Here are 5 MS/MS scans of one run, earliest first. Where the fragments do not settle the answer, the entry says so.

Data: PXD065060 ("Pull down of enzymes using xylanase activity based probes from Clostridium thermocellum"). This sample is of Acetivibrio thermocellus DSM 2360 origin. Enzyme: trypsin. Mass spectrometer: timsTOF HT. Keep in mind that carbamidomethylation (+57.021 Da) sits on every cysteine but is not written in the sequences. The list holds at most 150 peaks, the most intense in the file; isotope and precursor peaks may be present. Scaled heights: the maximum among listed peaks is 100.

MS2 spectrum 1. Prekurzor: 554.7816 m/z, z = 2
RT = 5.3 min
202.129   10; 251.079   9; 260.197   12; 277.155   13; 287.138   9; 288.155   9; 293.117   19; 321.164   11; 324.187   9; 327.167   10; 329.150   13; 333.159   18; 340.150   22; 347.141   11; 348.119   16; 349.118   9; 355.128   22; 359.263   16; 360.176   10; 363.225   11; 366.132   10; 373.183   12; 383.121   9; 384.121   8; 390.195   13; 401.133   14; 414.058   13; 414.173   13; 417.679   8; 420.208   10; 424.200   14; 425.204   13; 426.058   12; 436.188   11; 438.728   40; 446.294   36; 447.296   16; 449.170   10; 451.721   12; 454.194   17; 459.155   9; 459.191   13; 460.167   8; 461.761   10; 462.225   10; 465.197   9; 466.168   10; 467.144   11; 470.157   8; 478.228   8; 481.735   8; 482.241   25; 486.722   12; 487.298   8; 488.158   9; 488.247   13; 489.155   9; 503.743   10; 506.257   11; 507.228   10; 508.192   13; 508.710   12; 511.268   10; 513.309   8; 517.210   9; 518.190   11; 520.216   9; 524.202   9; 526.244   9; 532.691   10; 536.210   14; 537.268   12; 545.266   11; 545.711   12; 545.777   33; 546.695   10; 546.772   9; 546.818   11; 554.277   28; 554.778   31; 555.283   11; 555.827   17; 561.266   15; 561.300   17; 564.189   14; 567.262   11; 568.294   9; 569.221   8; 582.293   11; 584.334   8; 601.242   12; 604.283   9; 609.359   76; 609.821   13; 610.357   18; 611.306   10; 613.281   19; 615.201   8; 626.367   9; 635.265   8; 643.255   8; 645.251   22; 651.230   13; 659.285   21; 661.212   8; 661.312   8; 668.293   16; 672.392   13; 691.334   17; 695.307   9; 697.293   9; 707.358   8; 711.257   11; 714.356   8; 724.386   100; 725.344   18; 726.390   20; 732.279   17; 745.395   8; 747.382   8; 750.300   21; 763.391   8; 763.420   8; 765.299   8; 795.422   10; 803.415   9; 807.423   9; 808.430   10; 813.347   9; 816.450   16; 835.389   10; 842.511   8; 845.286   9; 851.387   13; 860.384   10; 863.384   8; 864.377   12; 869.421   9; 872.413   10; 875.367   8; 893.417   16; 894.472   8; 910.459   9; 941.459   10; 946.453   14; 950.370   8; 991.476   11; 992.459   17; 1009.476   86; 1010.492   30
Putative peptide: VDST(-h2o)DYSVLK, more likely than not, 65%; alternatively VDS(-h2o)TDYSVLK, less likely, 15%; alternatively VD(-h2o)STDYSVLK, less likely, 10%
Positional isomers that this scan does not fully resolve.
Protein: Endo-1,4-beta-xylanase Z (xynZ, P10478)
Annotation, assuming the first:
y6+ 724.386
y9+ 1009.476
y5+ 609.359
y8-H2O++ 438.728
y4+ 446.294
p-H2O++ 545.777
p++ 554.778
b6-H2O+ 645.251
b7+ 750.300
y5+ 13C 610.357
y9-NH3+ 992.459
b7-H2O+ 732.279
internal DYS-H2O 348.119
y4+ 13C 447.296
y3+ 359.263
y2+ 260.197
p++ 13C 555.283
y9-H2O+ 991.476
internal DYS 366.132
y7+ 807.423
internal DYSV 465.197
y6-NH3+ 707.358

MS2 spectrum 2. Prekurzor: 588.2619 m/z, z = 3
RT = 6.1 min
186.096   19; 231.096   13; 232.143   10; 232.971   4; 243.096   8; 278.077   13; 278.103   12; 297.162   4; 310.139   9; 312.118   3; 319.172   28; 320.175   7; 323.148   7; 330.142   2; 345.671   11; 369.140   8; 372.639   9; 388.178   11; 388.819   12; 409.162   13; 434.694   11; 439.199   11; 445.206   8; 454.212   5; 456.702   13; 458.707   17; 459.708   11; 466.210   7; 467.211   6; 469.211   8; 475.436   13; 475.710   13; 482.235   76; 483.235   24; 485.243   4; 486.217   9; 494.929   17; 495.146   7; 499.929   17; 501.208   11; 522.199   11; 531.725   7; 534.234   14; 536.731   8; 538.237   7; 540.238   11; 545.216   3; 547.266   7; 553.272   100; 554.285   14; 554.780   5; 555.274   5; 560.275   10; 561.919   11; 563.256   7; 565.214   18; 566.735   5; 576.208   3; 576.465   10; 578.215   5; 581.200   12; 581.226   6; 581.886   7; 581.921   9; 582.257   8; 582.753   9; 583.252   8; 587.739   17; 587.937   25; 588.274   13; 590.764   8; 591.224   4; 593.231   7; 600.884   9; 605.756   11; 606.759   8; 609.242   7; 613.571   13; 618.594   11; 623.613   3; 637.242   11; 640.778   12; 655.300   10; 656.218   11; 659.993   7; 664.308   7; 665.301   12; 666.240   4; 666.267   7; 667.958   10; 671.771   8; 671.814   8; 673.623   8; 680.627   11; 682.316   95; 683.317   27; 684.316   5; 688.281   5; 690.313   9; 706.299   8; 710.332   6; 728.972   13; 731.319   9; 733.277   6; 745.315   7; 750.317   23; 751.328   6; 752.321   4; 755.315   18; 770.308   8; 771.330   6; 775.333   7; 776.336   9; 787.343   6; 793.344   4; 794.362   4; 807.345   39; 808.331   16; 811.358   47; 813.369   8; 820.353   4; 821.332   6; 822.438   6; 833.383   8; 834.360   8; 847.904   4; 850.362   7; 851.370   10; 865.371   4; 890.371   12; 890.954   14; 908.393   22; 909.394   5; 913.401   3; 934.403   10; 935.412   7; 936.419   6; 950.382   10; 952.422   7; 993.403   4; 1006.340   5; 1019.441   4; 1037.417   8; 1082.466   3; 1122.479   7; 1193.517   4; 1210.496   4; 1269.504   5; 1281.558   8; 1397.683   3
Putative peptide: GPETVELTTEEAYSGR plus an aluminium ion in place of three protons (+23.958 Da), site not determined, highly likely, 90%
Protein: Beta-xylanase (Cthe_1838, A3DGI0)
Annotation:
y5+ 553.272
y6+ 682.316
y4+ 482.235
y7+ 811.358
y3+ 319.172
y6+ 13C 683.317
y4+ 13C 483.235
b7+ 750.317
y8++ 456.702
b6+ 637.242
b9-H2O+ 934.403
y2+ 232.143
b8+ 851.370
y3+ 13C 320.175
y6-H2O+ 664.308
b9+ 952.422
b9-H2O+ 13C 935.412
a6+ 609.242
b9-H2O+ 13C2 936.419
y6+ 13C2 684.316
y7-H2O+ 793.344
b11+ 1210.496

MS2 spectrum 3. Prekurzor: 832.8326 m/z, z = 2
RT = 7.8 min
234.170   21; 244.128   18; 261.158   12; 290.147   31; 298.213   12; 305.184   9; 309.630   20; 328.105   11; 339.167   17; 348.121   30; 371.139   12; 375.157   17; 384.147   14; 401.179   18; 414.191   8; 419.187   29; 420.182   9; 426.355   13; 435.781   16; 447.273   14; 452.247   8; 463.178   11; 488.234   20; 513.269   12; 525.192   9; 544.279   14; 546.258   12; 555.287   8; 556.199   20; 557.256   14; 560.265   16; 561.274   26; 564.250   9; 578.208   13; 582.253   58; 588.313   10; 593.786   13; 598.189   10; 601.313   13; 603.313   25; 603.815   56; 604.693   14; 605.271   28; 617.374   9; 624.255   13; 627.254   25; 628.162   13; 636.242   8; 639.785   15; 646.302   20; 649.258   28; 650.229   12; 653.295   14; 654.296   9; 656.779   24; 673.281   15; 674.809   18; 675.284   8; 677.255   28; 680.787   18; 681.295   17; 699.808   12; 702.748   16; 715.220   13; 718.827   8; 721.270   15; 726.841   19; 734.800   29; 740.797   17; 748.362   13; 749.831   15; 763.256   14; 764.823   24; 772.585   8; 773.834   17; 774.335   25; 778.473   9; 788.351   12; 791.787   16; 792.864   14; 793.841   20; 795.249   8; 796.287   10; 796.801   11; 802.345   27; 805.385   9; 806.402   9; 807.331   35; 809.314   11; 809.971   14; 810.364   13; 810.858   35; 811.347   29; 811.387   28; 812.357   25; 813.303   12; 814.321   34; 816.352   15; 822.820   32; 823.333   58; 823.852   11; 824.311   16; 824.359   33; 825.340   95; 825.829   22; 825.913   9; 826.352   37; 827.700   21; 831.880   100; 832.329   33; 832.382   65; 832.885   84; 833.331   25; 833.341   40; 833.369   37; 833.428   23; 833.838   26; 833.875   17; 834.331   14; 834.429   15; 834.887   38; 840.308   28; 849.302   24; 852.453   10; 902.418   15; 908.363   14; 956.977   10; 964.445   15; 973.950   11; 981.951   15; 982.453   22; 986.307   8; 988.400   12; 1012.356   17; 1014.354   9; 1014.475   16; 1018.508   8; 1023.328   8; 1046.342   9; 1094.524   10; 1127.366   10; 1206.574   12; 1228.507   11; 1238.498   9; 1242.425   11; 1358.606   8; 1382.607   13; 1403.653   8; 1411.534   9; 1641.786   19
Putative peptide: LFYNDYNEYEDR with an aluminium ion in place of three protons (+23.958 Da); the site is not settled, highly likely, 90%
Protein: Beta-xylanase (Cthe_1838, A3DGI0)
Annotation:
y6+ 825.340
y4+ 582.253
y6-H2O+ 807.331
y2+ 290.147
y3+ 419.187
b6+ 840.308
a5+ 649.258
b5+ 677.255
y3-H2O+ 401.179
y10++ 702.748
p-NH3++ 824.311
b2+ 261.158
y7+ 988.400
y8+ 1127.366
y4-H2O+ 564.250

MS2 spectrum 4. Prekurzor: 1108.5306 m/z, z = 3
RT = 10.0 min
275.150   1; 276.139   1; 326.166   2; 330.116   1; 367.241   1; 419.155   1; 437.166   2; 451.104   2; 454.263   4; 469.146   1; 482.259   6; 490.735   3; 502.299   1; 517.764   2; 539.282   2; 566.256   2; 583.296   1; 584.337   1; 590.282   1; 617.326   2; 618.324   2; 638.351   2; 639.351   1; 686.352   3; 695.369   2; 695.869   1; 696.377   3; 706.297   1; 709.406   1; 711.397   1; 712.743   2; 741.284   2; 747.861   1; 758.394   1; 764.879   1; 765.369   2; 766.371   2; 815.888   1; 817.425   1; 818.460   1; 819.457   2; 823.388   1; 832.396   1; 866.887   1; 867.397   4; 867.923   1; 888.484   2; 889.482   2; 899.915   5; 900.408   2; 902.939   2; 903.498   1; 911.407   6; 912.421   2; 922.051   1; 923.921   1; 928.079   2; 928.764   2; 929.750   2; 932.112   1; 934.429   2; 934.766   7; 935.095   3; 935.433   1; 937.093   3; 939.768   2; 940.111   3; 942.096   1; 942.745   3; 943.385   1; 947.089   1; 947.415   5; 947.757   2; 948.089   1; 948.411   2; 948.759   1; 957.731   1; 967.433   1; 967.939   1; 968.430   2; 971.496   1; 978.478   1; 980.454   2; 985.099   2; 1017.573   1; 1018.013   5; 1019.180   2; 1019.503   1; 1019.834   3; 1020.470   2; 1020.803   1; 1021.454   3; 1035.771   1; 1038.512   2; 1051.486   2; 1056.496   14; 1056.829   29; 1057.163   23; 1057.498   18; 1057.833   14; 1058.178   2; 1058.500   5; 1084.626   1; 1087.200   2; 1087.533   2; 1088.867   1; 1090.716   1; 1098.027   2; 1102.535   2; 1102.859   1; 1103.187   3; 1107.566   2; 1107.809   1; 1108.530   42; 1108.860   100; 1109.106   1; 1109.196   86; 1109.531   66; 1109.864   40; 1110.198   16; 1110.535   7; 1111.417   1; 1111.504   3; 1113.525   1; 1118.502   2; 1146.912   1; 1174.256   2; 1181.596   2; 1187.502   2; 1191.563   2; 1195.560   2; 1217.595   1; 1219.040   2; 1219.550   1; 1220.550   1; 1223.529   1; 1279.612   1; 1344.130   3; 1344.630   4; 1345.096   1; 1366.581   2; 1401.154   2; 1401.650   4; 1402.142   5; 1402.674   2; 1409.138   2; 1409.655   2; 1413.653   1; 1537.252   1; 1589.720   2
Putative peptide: GVPIDGVGFQCHFIN(deam)GM(ox)SPEYLASIDQNIK, more likely than not, 75%; alternatively GVPIDGVGFQ(deam)CHFINGM(ox)SPEYLASIDQNIK, less likely, 10%
Positional isomers that this scan does not fully resolve.
Protein: Endo-1,4-beta-xylanase Z (xynZ, P10478)
Annotation, assuming the first:
p+++ 13C 1108.860
p+++ 13C2 1109.196
p+++ 13C3 1109.531
p+++ 1108.530
y28+++ 13C 1056.829
y28+++ 13C2 1057.163
y28+++ 13C3 1057.498
y28+++ 1056.496
b5+ 482.259
a5+ 454.263
p-H2O+++ 1102.535
y5+ 617.326
p-CH4SO+++ 13C 1087.533
b6+ 539.282
b8+ 695.369
y8+ 888.484
p-CH4SO+++ 1087.200
b7+ 638.351
b18++ 967.433
y15-H2O++ 832.396
b17++ 923.921
b18++ 13C 967.939
y4+ 502.299
b7+ 13C 639.351

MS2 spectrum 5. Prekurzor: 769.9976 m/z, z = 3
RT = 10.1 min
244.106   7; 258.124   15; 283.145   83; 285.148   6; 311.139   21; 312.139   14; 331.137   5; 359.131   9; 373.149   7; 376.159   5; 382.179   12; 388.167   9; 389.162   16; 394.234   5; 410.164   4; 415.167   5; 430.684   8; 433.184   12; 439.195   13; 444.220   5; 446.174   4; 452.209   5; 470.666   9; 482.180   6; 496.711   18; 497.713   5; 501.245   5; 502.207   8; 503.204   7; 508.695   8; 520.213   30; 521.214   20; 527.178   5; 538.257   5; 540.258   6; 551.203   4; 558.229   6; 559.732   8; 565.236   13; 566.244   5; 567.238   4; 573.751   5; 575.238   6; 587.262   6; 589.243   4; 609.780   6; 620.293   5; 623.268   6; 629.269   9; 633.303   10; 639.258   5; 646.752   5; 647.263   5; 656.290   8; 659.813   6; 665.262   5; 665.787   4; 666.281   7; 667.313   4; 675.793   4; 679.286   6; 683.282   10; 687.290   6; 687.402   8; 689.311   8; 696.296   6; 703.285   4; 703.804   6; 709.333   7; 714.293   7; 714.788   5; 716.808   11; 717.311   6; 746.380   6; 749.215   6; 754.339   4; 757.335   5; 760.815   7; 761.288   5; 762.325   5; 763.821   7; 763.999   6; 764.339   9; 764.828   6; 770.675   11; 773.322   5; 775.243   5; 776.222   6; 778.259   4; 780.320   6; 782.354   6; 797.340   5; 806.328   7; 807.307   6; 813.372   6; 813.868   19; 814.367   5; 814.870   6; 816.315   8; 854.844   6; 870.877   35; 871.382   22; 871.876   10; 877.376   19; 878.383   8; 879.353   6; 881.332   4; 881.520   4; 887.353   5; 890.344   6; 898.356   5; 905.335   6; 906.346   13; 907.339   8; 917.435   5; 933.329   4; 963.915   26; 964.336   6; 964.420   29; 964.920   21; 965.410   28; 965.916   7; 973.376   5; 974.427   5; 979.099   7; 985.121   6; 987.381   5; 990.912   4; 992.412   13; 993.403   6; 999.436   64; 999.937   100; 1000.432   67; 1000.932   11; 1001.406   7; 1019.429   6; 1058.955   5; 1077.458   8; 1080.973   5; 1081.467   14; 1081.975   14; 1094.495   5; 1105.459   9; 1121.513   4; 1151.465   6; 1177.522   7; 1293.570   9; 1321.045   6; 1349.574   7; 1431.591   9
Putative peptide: FYAWDVVNEAVDPNTSDGMR + a sodium ion in place of a proton (+21.982 Da) (site open), highly likely, 90%
Protein: Beta-xylanase (Cthe_1838, A3DGI0)
Annotation:
y18++ 13C 999.937
a2+ 283.145
y18++ 13C2 1000.432
y18++ 999.436
y16++ 870.877
y17++ 13C 964.420
y17++ 963.915
y16++ 13C 871.382
y17++ 13C2 964.920
b2+ 311.139
y8+ 877.376
y9++ 496.711
y9+ 992.412
y8++ 439.195
y5+ 565.236
b3+ 382.179
y18++ 13C3 1000.932
y16++ 13C2 871.876
b5+ 683.282
p-NH3+++ 764.339
b12+ 1431.591
y8-NH3++ 430.684
y8+ 13C 878.383
y13++ 714.293
internal AWD 373.149
y6+ 666.281
y14++ 763.821
b6+ 782.354
p-H2O+++ 763.999
y7+ 780.320
y15++ 813.372
y5+ 13C 566.244
y19++ 1080.973
b5-H2O+ 665.262
y7-H2O+ 762.325
y18-NH3++ 990.912